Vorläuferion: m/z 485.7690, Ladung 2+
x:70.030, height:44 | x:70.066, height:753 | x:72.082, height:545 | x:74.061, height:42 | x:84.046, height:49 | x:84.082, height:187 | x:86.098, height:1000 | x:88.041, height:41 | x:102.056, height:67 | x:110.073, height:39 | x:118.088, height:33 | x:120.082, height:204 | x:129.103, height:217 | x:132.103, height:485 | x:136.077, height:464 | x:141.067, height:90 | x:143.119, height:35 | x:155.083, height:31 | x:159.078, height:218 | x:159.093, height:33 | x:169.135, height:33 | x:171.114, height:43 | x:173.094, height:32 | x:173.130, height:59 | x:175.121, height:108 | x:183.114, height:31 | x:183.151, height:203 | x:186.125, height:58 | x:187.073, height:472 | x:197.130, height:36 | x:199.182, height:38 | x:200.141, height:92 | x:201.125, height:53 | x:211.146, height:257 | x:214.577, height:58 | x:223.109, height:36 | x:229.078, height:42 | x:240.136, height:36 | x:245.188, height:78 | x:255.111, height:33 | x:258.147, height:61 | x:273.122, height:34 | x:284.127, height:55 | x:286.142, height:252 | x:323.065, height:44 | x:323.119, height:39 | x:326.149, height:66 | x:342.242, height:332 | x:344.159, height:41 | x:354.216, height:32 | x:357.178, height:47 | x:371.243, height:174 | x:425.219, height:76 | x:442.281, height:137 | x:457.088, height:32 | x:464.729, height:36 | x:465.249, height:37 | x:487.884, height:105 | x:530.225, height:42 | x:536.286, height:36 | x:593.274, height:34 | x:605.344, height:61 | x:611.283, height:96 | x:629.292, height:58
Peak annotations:
immonium P 70.066
immonium V 72.082
immonium T 74.061
immonium E-H2O 84.046
immonium L/I 86.098
immonium E 102.056
y1 132.103
internal-VA-CO 143.119
a2 159.078
internal-VA 171.114
internal-PL-CO 183.151
b2 187.073
internal-PL 211.146
y2 245.188
a3 258.147
internal-GGGT 273.122
b3 286.142
y3 342.242
b4 357.178
b8-H2O 611.283
b8 629.292
Match: GEVAGGGTPLL
Estimated confidence: 0.99
Formula: C42H71N11O15 | Calculated mass: 969.5131 Da | Intensity explained: 62% | Backbone bonds with an ion: 6 of 10 | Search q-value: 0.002 | Protein's organism: Homo sapiens

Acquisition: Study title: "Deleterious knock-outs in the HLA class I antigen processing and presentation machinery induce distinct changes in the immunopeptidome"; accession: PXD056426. Species: Homo sapiens. Conditions of this sample: strain: HAP1; material: cultured cells; extract: HLA class I immunopeptides (W6/32 immunoprecipitation). Protease digestion: not performed. The peptide ions were fragmented by HCD; the mass spectrometer was Q Exactive HF.